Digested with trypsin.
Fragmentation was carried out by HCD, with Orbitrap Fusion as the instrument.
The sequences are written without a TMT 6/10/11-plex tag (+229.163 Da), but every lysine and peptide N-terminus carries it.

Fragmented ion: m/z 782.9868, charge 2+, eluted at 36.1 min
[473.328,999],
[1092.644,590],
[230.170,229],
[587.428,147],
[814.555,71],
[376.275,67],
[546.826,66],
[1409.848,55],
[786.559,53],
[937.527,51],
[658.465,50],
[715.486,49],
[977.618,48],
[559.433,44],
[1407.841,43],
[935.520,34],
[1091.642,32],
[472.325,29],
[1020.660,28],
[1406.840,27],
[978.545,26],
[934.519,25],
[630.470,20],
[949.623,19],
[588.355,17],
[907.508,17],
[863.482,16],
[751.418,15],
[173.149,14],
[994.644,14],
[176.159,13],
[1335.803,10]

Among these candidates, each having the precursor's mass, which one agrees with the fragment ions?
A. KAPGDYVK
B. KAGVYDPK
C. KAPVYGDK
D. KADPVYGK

Option B. A count of matched b and y ions gives 5 for A, 13 for B, 5 for C and 5 for D.

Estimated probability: 99%
Peak assignments: 376.275 y1+ | 473.328 y2+ | 588.355 y3+ | 751.418 y4+ | 907.508 y6+ | 978.545 y7+ | 587.428 b1+ | 658.465 b2+ | 715.486 b3+ | 814.555 b4+ | 977.618 b5+ | 1092.644 b6+ | 546.826 b6++ | 559.433 a1+ | 630.470 a2+ | 786.559 a4+ | 949.623 a5+ | 230.170 cleaved tag